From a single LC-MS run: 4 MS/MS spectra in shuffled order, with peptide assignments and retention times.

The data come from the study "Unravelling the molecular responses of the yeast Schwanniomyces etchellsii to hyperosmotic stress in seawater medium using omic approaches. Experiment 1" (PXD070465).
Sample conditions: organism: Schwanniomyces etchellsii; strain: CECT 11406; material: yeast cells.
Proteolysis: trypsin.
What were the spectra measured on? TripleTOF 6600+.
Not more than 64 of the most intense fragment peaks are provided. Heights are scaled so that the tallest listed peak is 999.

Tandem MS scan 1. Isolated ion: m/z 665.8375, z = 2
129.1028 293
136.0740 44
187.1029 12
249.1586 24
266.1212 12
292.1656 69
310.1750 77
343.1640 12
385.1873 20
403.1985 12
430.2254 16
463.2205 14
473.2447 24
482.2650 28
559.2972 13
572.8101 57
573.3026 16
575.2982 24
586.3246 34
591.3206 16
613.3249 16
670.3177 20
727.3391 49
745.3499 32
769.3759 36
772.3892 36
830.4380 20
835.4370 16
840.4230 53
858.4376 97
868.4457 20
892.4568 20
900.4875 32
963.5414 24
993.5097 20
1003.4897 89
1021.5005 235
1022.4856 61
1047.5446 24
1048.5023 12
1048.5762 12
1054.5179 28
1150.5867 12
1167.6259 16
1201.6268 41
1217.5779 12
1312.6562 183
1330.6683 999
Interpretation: EGPFKADIYKY
ID confidence: confident
Ion assignments:
129.1028 293 unknown
136.0740 44 Y immonium
187.1029 12 unknown
249.1586 24 unknown
266.1212 12 unknown
292.1656 69 y2-H2O+
310.1750 77 y2+
343.1640 12 unknown
385.1873 20 unknown
403.1985 12 unknown
430.2254 16 unknown
463.2205 14 ADIY internal
473.2447 24 y3+
482.2650 28 unknown
559.2972 13 b5+
572.8101 57 y9++
573.3026 16 unknown
575.2982 24 b10++
586.3246 34 y4+
591.3206 16 unknown
613.3249 16 unknown
670.3177 20 unknown
727.3391 49 b7-H2O+
745.3499 32 b7+
769.3759 36 unknown
772.3892 36 y6+
830.4380 20 a8+
835.4370 16 unknown
840.4230 53 b8-H2O+
858.4376 97 b8+
868.4457 20 unknown
892.4568 20 unknown
900.4875 32 y7+
963.5414 24 unknown
993.5097 20 a9+
1003.4897 89 b9-H2O+
1021.5005 235 b9+
1022.4856 61 unknown
1047.5446 24 y8+
1048.5023 12 unknown
1048.5762 12 unknown
1054.5179 28 unknown
1150.5867 12 unknown
1167.6259 16 unknown
1201.6268 41 y10+
1217.5779 12 unknown
1312.6562 183 unknown
1330.6683 999 prec+
Recorded at 18.6 min

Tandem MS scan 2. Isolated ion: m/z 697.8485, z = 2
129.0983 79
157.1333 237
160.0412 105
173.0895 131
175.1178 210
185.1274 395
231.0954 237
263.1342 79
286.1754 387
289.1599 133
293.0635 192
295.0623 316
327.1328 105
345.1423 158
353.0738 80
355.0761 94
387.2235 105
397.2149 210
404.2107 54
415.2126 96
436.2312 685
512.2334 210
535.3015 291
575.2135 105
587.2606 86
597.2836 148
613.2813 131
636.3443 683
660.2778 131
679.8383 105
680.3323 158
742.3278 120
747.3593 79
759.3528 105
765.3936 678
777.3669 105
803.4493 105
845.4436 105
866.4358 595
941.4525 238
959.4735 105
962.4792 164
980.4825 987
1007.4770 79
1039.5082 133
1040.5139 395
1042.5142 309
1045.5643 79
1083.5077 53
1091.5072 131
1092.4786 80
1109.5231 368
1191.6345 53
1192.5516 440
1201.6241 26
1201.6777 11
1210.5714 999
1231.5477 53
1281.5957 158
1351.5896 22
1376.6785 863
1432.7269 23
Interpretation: LATENTETVFNR
ID confidence: confident
Ion assignments:
129.0983 79 unknown
157.1333 237 a2+
160.0412 105 unknown
173.0895 131 unknown
175.1178 210 y1+
185.1274 395 b2+
231.0954 237 TE internal
263.1342 79 unknown
286.1754 387 b3+
289.1599 133 y2+
293.0635 192 unknown
295.0623 316 unknown
327.1328 105 TEN-H2O internal
345.1423 158 TEN internal
353.0738 80 unknown
355.0761 94 unknown
387.2235 105 a4+
397.2149 210 b4-H2O+
404.2107 54 unknown
415.2126 96 b4+
436.2312 685 y3+
512.2334 210 b5-NH3+
535.3015 291 y4+
575.2135 105 unknown
587.2606 86 unknown
597.2836 148 y10-NH3++
613.2813 131 b6-NH3+
636.3443 683 y5+
660.2778 131 unknown
679.8383 105 unknown
680.3323 158 unknown
742.3278 120 b7-NH3+
747.3593 79 unknown
759.3528 105 b7+
765.3936 678 y6+
777.3669 105 unknown
803.4493 105 unknown
845.4436 105 unknown
866.4358 595 y7+
941.4525 238 b9-H2O+
959.4735 105 b9+
962.4792 164 y8-H2O+
980.4825 987 y8+
1007.4770 79 unknown
1039.5082 133 unknown
1040.5139 395 unknown
1042.5142 309 unknown
1045.5643 79 unknown
1083.5077 53 unknown
1091.5072 131 y9-H2O+
1092.4786 80 y9-NH3+
1109.5231 368 y9+
1191.6345 53 unknown
1192.5516 440 y10-H2O+
1201.6241 26 unknown
1201.6777 11 unknown
1210.5714 999 y10+
1231.5477 53 unknown
1281.5957 158 y11+
1351.5896 22 unknown
1376.6785 863 unknown
1432.7269 23 unknown
Recorded at 15.1 min

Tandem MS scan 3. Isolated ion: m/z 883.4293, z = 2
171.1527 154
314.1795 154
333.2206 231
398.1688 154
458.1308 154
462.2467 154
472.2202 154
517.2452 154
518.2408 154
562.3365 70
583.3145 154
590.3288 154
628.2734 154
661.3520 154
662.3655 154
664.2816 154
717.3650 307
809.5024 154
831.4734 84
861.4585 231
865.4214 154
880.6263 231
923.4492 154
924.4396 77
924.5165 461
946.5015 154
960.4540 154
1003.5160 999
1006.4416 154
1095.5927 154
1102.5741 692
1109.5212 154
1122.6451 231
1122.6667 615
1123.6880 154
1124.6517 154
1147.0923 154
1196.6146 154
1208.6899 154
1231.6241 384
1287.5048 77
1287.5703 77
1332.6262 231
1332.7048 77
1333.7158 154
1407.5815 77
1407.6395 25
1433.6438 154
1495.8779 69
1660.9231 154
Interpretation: GTSSTTEVGDAVAQEVSK
ID confidence: confident
Ion assignments:
171.1527 154 unknown
314.1795 154 unknown
333.2206 231 y3+
398.1688 154 unknown
458.1308 154 unknown
462.2467 154 y4+
472.2202 154 unknown
517.2452 154 unknown
518.2408 154 unknown
562.3365 70 unknown
583.3145 154 unknown
590.3288 154 y5+
628.2734 154 unknown
661.3520 154 y6+
662.3655 154 unknown
664.2816 154 b7+
717.3650 307 y14++
809.5024 154 unknown
831.4734 84 y8+
861.4585 231 unknown
865.4214 154 unknown
880.6263 231 unknown
923.4492 154 unknown
924.4396 77 unknown
924.5165 461 unknown
946.5015 154 y9+
960.4540 154 unknown
1003.5160 999 y10+
1006.4416 154 b11+
1095.5927 154 unknown
1102.5741 692 y11+
1109.5212 154 unknown
1122.6451 231 unknown
1122.6667 615 unknown
1123.6880 154 unknown
1124.6517 154 unknown
1147.0923 154 unknown
1196.6146 154 unknown
1208.6899 154 unknown
1231.6241 384 y12+
1287.5048 77 unknown
1287.5703 77 b14-NH3+
1332.6262 231 unknown
1332.7048 77 unknown
1333.7158 154 unknown
1407.5815 77 unknown
1407.6395 25 unknown
1433.6438 154 b15+
1495.8779 69 unknown
1660.9231 154 unknown
Recorded at 18.2 min

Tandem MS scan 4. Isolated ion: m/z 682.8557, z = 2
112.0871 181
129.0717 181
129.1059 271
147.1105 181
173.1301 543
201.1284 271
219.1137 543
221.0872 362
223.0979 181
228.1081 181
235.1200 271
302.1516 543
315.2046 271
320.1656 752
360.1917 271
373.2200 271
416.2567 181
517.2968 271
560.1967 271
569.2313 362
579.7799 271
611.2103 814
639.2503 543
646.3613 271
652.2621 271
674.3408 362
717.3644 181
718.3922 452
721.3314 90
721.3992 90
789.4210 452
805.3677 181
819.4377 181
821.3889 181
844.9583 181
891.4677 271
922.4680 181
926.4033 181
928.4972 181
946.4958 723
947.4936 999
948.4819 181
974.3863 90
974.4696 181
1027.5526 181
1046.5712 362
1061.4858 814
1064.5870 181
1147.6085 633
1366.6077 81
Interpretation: FATVGTAAETTPAK
ID confidence: confident
Ion assignments:
112.0871 181 unknown
129.0717 181 unknown
129.1059 271 unknown
147.1105 181 y1+
173.1301 543 unknown
201.1284 271 y2-NH3+
219.1137 543 b2+
221.0872 362 unknown
223.0979 181 unknown
228.1081 181 unknown
235.1200 271 unknown
302.1516 543 b3-H2O+
315.2046 271 y3+
320.1656 752 b3+
360.1917 271 unknown
373.2200 271 unknown
416.2567 181 y4+
517.2968 271 y5+
560.1967 271 unknown
569.2313 362 unknown
579.7799 271 unknown
611.2103 814 unknown
639.2503 543 unknown
646.3613 271 unknown
652.2621 271 unknown
674.3408 362 prec-NH3++
717.3644 181 y7+
718.3922 452 unknown
721.3314 90 unknown
721.3992 90 unknown
789.4210 452 unknown
805.3677 181 unknown
819.4377 181 unknown
821.3889 181 unknown
844.9583 181 unknown
891.4677 271 unknown
922.4680 181 unknown
926.4033 181 unknown
928.4972 181 unknown
946.4958 723 y10+
947.4936 999 unknown
948.4819 181 unknown
974.3863 90 unknown
974.4696 181 unknown
1027.5526 181 y11-H2O+
1046.5712 362 unknown
1061.4858 814 unknown
1064.5870 181 unknown
1147.6085 633 unknown
1366.6077 81 unknown
Recorded at 11.4 min